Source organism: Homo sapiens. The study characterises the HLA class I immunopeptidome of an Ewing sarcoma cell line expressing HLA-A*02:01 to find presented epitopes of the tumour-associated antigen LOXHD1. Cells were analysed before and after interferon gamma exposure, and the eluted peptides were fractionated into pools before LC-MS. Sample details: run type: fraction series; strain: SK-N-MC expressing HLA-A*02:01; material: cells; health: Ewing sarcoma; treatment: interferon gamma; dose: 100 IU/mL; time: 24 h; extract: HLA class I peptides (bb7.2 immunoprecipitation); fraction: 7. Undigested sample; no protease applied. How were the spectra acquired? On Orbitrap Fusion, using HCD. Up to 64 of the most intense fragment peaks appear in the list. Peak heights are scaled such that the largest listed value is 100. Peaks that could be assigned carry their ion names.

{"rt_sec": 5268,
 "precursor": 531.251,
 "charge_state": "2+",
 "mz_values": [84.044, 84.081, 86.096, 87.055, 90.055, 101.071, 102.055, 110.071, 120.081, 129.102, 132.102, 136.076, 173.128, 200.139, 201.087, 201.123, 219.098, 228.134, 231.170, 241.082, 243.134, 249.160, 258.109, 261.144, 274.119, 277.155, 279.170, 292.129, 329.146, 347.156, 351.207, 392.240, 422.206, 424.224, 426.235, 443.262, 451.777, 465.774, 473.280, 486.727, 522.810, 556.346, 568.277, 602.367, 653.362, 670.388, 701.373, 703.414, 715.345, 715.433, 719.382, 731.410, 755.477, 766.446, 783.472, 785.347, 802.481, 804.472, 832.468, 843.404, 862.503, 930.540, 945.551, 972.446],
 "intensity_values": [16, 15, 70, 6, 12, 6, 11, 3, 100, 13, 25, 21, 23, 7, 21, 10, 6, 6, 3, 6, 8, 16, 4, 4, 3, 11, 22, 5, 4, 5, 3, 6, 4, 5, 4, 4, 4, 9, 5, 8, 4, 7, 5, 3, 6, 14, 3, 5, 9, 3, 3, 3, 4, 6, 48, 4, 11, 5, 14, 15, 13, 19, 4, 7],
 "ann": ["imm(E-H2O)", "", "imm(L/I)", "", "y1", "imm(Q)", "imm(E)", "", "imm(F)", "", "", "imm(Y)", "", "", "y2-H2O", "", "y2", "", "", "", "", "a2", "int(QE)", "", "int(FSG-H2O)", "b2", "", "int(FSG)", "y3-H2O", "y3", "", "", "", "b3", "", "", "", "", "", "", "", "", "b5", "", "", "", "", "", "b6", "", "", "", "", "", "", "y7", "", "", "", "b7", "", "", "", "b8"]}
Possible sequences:
- YLFSGFQEA - 99%
Molecular formula: C51H68N10O15 | Matched intensity: 49% | Protein: LIM domain-containing protein ajuba (AJUBA, Q96IF1) | Protein positions: 391-399 | Protein's organism: Homo sapiens | Measured neutral mass: 1060.487 Da
Probably co-isolated: SLFNKLVEL, charge 2, m/z 531.81; its peaks: 132.102 [y1]; 201.123 [b2]; 261.144 [y2]; 703.414 [b6]; 715.433 [y6]; 802.481 [b7]; 862.503 [y7]